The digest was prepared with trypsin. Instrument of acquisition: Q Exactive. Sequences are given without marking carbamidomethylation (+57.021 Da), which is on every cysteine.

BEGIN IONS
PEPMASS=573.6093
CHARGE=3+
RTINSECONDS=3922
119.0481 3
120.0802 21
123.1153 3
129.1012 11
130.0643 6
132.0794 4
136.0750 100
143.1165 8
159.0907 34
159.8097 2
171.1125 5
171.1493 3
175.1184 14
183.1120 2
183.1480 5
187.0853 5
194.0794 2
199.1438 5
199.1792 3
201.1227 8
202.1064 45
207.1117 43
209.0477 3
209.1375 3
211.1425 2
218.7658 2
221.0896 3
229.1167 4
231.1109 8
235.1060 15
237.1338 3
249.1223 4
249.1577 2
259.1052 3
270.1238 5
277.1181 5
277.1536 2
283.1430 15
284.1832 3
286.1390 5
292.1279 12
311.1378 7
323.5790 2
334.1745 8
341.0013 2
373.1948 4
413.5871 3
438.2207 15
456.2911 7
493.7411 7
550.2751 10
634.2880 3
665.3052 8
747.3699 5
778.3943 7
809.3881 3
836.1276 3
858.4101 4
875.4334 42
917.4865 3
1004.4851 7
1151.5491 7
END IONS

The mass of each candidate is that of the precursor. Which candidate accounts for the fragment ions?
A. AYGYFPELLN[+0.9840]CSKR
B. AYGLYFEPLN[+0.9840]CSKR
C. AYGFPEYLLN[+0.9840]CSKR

Candidate B: AYGLYFEPLN[+0.9840]CSKR.

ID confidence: high, 99%
Explained peaks: 120.0802: immonium F, 136.0750: immonium Y, 143.1165: GL-CO internal, 171.1125: GL internal, 175.1184: y1, 183.1480: PL-CO internal, 201.1227: LN[+0.9840]-CO internal, 207.1117: a2, 211.1425: PL internal, 221.0896: YG internal, 229.1167: LN[+0.9840] internal, 235.1060: b2, 249.1223: FE-CO internal, 249.1577: LY-CO internal, 259.1052: FE-H2O internal, 277.1181: FE internal, 277.1536: LY internal, 283.1430: YF-CO internal, 292.1279: b3, 311.1378: YF internal, 334.1745: YGL internal, 438.2207: y7++, 493.7411: y8-H2O++, 550.2751: y4, 665.3052: y5, 778.3943: y6, 858.4101: y7-NH3, 875.4334: y7, 1004.4851: y8, 1151.5491: y9